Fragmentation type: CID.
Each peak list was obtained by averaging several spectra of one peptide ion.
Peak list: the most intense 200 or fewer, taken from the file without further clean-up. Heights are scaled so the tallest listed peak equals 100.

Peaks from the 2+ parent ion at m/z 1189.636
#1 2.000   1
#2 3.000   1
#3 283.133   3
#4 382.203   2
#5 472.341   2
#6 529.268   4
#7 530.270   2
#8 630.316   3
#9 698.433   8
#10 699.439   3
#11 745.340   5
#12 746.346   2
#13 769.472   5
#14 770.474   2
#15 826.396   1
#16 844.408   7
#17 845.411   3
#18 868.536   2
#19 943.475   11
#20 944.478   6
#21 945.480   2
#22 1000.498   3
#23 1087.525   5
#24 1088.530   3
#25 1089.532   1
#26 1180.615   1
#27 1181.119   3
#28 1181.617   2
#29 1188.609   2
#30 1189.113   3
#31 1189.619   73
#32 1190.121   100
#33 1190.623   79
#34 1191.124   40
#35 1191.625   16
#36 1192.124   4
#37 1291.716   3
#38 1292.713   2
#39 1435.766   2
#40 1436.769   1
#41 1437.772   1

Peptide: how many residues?
22 residues.

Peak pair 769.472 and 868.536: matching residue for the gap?
The spacing of 99.064 matches valine (V), whose residue mass is 99.068.

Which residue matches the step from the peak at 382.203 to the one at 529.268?
Observed 147.065, residue mass 147.068, matched to phenylalanine (F).

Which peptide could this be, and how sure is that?
PGQVFTDVVGSPYYVAPEVLLK (near certain, 99%)

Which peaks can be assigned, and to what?
283.133 b3, 382.203 b4, 472.341 y4, 529.268 b5, 530.270 b5 isotope, 630.316 b6, 698.433 y6, 699.439 y6 isotope, 745.340 b7, 746.346 b7 isotope, 769.472 y7, 770.474 y7 isotope, 826.396 b8-H2O, 844.408 b8, 845.411 b8 isotope, 868.536 y8, 943.475 b9, 944.478 b9 isotope, 945.480 b9 2nd isotope, 1000.498 b10, 1087.525 b11, 1088.530 b11 isotope, 1089.532 b11 2nd isotope, 1180.615 p-H2O++, 1181.119 p-NH3++, 1181.617 p-NH3++ isotope, 1189.619 p++, 1190.121 p++ isotope, 1190.623 p++ 2nd isotope, 1191.124 p++ 3rd isotope, 1291.716 y11, 1292.713 y11 isotope, 1435.766 y13, 1436.769 y13 isotope, 1437.772 y13 2nd isotope

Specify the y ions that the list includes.
y4, y6, y7, y8, y11 and y13.

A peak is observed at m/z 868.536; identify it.
The signal at m/z 868.536 is annotated y8: the last 8 residues (VAPEVLLK), charge 1+.

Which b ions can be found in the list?
b3, b4, b5, b6, b7, b8, b9, b10 and b11.